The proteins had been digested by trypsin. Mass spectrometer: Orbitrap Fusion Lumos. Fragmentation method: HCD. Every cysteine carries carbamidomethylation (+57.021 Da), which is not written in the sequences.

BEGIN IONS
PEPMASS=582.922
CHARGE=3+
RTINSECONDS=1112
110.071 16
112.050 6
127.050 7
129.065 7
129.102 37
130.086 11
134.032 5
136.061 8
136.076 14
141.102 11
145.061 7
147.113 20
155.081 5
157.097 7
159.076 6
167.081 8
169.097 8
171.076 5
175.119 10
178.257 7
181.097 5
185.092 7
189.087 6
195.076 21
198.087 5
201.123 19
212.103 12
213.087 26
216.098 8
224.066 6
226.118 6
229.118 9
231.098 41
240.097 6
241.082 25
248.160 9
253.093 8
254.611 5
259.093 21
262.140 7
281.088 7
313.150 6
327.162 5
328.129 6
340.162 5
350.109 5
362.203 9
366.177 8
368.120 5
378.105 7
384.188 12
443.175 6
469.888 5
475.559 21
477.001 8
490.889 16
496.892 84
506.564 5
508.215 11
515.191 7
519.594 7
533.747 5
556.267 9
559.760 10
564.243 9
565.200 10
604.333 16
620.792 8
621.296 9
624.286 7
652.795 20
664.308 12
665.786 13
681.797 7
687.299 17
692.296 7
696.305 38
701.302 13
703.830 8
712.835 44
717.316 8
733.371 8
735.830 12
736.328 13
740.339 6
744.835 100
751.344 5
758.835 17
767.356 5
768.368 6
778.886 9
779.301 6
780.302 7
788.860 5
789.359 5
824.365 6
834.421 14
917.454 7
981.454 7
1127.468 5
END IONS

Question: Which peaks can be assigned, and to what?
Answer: 147.113 = y1, 248.160 = y2, 362.203 = y3, 604.333 = y5, 733.371 = y6, 834.421 = y7, 981.454 = y8, 559.760 = y9^2, 624.286 = y10^2, 652.795 = y11^2, 696.305 = y12^2, 744.835 = y13^2, 496.892 = y13^3, 259.093 = b2, 443.175 = b4, 129.102 = y1-18, 130.086 = y1-17, 917.454 = y8-64, 620.792 = y11-64^2, 664.308 = y12-64^2, 687.299 = y12-18^2, 712.835 = y13-64^2, 735.830 = y13-18^2, 736.328 = y13-17^2, 241.082 = b2-18, 231.098 = a2, 508.215 = int(PSGEH), 515.191 = int(EHM[+15.9949]T), 110.071 = H immonium, 621.296 = y11-64^2 isotope

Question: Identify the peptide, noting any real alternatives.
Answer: EEPSGEHM[+15.9949]TELENTK (99%)